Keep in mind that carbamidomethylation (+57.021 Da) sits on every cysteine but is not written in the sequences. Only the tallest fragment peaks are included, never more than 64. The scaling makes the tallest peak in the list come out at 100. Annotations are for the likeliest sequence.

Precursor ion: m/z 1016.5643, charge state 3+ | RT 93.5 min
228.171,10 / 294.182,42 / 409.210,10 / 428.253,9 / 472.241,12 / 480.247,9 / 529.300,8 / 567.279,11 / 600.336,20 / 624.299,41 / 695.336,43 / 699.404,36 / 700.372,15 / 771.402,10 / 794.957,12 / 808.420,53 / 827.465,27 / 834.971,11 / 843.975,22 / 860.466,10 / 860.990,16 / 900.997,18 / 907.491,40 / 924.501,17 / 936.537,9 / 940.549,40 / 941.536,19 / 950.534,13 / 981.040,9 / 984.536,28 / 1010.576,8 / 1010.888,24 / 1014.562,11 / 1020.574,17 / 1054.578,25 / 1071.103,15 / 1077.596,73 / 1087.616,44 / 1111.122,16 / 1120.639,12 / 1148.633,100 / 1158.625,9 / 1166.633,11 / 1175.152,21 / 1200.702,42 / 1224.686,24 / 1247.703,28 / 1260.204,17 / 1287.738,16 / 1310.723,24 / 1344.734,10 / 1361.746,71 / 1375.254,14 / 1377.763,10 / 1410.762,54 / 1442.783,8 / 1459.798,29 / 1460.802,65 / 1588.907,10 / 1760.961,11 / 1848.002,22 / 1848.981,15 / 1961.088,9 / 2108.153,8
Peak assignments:
ion	m/z
y2 +FK	294.18
y3 +D	409.21
y4 +A	480.25
y5 +S	567.28
y6 +G	624.30
y7 +A	695.34
y8 +L	808.42
y9 +V	907.49
y10 +L	1020.57
y11 +G	1077.60
y12 +A	1148.63
y13 +V	1247.70
y14 +N	1361.75
y15 +V	1460.80
y16 +K	1588.91
y16 2+	794.96
y18 +GD	1760.96
y19 +S	1848.00
y19 2+	924.50
y20 +I	1961.09
y20 2+	981.04
y21 +F	2108.15
y21 2+	1054.58
y22 2+ +L	1111.12
y23 2+ +Q	1175.15
y24 2+ +V	1224.69
y25 2+ +A	1260.20
y26 2+ +T	1310.72
y27 2+ +E	1375.25
y28 2+ +A	1410.76
b2 +KV	228.17
b4 +AE	428.25
b5 +T	529.30
b6 +A	600.34
b7 +V	699.40
b8 +Q	827.47
b9 +L	940.55
b10 +F	1087.62
b11 +I	1200.70
b12 +S	1287.74
b14 +GD	1459.80
b16 2+ +KV	843.98
b17 2+ +N	901.00
b18 2+ +V	950.53
b20 2+ +AG	1014.56
b21 2+ +L	1071.10
b22 2+ +V	1120.64
b28 2+	1377.76
y23-NH3 2+	1166.63
b16-H2O 2+	834.97
b18-H2O 2+	941.54
p-NH3 3+	1010.89
Sequence: KVAETAVQLFISGDKVNVAGLVLAGSADFK 99%
Mods: none; Formula: C138H227N35O42; Precursor error: +0.3 ppm; Bond coverage: 26 of 29; Order not shown by the fragments: K1-V2, G13-D14, F29-K30

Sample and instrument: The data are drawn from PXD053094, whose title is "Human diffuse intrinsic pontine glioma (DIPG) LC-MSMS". The sample was prepared from Homo sapiens. The sample: material: anti-Flag immunoprecipitate from whole-cell lysate; extract: Flag affinity pull-down, SDS-PAGE gel bands. Digest: trypsin. The instrument was Q Exactive HF, and the fragmentation method was HCD.